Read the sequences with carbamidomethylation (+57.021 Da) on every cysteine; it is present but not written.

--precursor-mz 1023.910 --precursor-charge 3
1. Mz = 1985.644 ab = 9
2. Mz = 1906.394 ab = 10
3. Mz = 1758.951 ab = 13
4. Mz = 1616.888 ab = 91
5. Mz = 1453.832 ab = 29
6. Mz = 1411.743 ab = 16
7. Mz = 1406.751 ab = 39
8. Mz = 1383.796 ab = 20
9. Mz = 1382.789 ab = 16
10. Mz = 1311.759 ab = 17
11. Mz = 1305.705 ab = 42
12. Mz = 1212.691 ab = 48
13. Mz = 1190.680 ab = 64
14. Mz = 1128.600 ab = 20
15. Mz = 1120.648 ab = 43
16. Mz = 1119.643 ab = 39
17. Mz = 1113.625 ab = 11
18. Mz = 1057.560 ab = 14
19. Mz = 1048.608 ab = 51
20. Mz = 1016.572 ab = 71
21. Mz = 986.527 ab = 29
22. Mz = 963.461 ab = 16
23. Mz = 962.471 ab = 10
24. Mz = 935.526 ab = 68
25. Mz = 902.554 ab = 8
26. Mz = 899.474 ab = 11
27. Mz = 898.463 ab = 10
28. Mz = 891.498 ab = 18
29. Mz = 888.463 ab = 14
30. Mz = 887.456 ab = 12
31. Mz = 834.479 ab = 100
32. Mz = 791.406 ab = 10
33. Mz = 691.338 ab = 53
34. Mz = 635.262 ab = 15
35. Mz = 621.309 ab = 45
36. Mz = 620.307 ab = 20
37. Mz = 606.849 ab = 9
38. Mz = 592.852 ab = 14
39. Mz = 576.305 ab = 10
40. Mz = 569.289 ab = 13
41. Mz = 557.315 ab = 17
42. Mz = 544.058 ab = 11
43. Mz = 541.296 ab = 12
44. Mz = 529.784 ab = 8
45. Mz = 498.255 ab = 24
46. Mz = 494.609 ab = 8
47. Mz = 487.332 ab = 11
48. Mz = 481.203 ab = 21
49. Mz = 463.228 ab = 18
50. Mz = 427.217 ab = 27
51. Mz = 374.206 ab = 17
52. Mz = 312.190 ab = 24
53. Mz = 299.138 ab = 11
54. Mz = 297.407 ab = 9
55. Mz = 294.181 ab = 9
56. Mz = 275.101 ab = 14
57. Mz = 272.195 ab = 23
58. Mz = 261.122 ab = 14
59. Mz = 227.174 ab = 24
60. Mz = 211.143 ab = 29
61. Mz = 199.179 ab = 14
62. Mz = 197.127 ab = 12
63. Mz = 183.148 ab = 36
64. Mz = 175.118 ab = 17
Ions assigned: 175.118 (y1 +R) | 487.332 (y4 +AIK) | 834.479 (y7 +PYS) | 935.526 (y8 +T) | 1048.608 (y9 +L) | 1119.643 (y10 +A) | 1190.680 (y11 +A) | 1305.705 (y12 +D) | 1406.751 (y13 +T) | 1616.888 (y15 +PL) | 1758.951 (y17 +AA) | 227.174 (b2 +LL) | 1016.572 (b9) | 1113.625 (b10 +P) | 557.315 (b10²⁺) | 1212.691 (b11 +V) | 606.849 (b11²⁺) | 1311.759 (b12 +V) | 1382.789 (b13 +A) | 1453.832 (b14 +A) | 199.179 (a2) | 183.148 (PI-CO internal) | 197.127 (VP internal) | 211.143 (PI internal) | 261.122 (PY internal) | 294.181 (PLT-H2O internal) | 312.190 (PLT internal) | 427.217 (PLTD internal) | 463.228 (PIHD internal) | 481.203 (HDLD internal) | 498.255 (PLTDA internal) | 569.289 (PLTDAA internal) | 691.338 (PIHDLD internal) | 1120.648 (y10 13C) | 1383.796 (b13 13C)
Proposed peptide: LLVPIHDLDPVVAAPLTDAALTPYSAIKR
Match confidence: secure
Modified residues: none
Elemental formula: C142H233N35O40
Theoretical neutral mass: 3068.7274 Da
Matched intensity: 73%
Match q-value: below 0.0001
Protein match: alcohol dehydrogenase (Fjoh_4167, A5FC99)
Protein positions: 132-160

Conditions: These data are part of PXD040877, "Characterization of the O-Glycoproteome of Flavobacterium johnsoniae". This one is from Flavobacterium johnsoniae UW101. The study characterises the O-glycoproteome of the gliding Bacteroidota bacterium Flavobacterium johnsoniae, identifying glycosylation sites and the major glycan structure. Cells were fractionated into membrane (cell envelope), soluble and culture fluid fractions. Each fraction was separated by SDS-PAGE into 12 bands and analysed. The sample: strain: UW101; material: soluble fraction; extract: SDS-PAGE gel bands, trypsin digest. Protease: trypsin. Acquired on Orbitrap Fusion Lumos.